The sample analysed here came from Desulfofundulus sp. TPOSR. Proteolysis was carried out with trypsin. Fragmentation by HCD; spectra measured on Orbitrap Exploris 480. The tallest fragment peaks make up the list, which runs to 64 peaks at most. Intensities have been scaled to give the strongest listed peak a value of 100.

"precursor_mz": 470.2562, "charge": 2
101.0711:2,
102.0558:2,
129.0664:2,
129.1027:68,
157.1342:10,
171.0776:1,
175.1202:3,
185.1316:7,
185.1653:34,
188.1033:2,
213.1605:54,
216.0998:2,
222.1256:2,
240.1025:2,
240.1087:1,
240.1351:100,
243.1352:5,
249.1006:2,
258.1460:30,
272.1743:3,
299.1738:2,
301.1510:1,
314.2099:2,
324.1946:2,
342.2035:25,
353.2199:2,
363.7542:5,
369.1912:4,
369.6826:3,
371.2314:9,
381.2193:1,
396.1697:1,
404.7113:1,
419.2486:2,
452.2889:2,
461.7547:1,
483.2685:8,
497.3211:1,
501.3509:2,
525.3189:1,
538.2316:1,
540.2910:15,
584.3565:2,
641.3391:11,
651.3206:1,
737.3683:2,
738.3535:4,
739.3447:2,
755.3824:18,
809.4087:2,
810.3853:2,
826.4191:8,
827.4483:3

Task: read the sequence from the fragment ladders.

Converting the precursor at m/z 470.2562 (2+) to neutral mass gives 938.498 Da.

y series (read from the C-terminus; start 19.018, water plus a proton):
y1 175.1202: +156.1024 = R
y2 272.1743: +97.0541 = P
y4 483.2685: +211.0942 = perhaps N + P (order unknown)
y5 540.2910: +57.0225 = G
y6 641.3391: +101.0481 = T
y7 755.3824: +114.0433 = N
y8 826.4191: +71.0367 = A
Spacing between the final y ion and MH+: 113.09 = L/I

The b series goes from the N-terminus, and its starting value is a proton (1.007):
b2 185.1316: +184.1243 = perhaps A + L/I (order unknown)
b3 299.1738: +114.0422 = N

The steps fix LANTG<211.0942>PR, where a mass stands for residues that they leave open. L = Leu or Ile.

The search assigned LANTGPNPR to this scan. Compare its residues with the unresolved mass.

PN weighs 211.096, for the gap of 211.0942.
The whole peptide comes to 938.493 Da, against 938.498 measured.

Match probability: 99%
Annotated peaks: 175.1202 = y1; 272.1743 = y2; 483.2685 = y4; 540.2910 = y5; 641.3391 = y6; 755.3824 = y7; 826.4191 = y8; 185.1316 = b2; 299.1738 = b3; 369.1912 = y3-NH3; 737.3683 = y7-H2O; 738.3535 = y7-NH3; 369.6826 = y7-NH3++; 404.7113 = y8-H2O++; 651.3206 = b7-NH3; 157.1342 = a2